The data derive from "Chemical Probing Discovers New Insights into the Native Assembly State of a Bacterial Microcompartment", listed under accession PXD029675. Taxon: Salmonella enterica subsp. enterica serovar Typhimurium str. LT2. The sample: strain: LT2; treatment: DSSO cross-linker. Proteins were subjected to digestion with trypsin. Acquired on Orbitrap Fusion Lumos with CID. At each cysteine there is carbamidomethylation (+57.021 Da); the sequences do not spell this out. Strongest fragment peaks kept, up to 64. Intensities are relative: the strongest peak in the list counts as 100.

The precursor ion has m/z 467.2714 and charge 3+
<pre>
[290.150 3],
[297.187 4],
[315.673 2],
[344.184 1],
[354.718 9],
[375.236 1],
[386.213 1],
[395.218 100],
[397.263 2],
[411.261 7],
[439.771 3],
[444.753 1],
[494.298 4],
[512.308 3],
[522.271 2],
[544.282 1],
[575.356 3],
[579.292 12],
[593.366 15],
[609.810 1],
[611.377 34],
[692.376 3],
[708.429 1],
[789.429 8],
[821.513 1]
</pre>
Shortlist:
#1 PLTVTVPIGM(+15.99)SLR 0.99
PTMs: oxidation on M10
Bonds covered: 7 of 12
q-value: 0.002
Peak identities: 395.218 = y7++ | 611.377 = b6 | 593.366 = b6-H2O | 579.292 = y5 | 789.429 = y7 | 411.261 = b4 | 494.298 = b5-H2O | 290.150 = y5++ | 692.376 = y6 | 512.308 = b5 | 522.271 = y4 | 386.213 = y7-H2O++ | 821.513 = b8 | 708.429 = b7 | 444.753 = y8++ | 375.236 = y3